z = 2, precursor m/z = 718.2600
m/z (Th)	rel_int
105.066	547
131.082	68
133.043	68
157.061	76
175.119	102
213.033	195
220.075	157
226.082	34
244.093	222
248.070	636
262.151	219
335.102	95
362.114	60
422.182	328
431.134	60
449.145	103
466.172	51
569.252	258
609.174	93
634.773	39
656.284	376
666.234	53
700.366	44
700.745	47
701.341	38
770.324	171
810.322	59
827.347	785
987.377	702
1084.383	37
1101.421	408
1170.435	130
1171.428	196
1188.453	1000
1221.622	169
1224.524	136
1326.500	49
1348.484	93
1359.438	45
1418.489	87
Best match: SC[Carbamidomethyl]SNC[Carbamidomethyl]GNSFC[Carbamidomethyl]SR (confident)
Modified residues: carbamidomethylation on C2, carbamidomethylation on C5 and carbamidomethylation on C10
Formula: C52H82N20O22S3
Mass error: -1.4 ppm
Bonds covered: 11 of 11
From protein: Protrudin (ZFYVE27, Q5T4F4)
Protein positions: 365-376
Ion assignments: imm(C(cam)) = 133.04 | y1+ = 175.12 | a2+ = 220.08 | b2+ = 248.07 | y2+ = 262.15 | b3+ = 335.10 | internal C[Carbamidomethyl]SN = 362.11 | y3+ = 422.18 | b4-H2O+ = 431.13 | b4+ = 449.15 | y4+ = 569.25 | b5+ = 609.17 | y5+ = 656.28 | y11-NH3++ = 666.23 | y6+ = 770.32 | y7-NH3+ = 810.32 | y7+ = 827.35 | y8+ = 987.38 | y9+ = 1101.42 | y10-H2O+ = 1170.44 | y10-NH3+ = 1171.43 | y10+ = 1188.45 | y11+ = 1348.48

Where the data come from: The biological source of the sample is Homo sapiens. The sample: strain: HCT116; material: cells; treatment: DSP crosslinking; extract: immunoprecipitation, on-bead tryptic digest. The digest was prepared with trypsin. Instrument for these spectra: Q Exactive Plus. These are deconvoluted peaks, so an ion of higher charge, the precursor included, can appear at its 1+ m/z.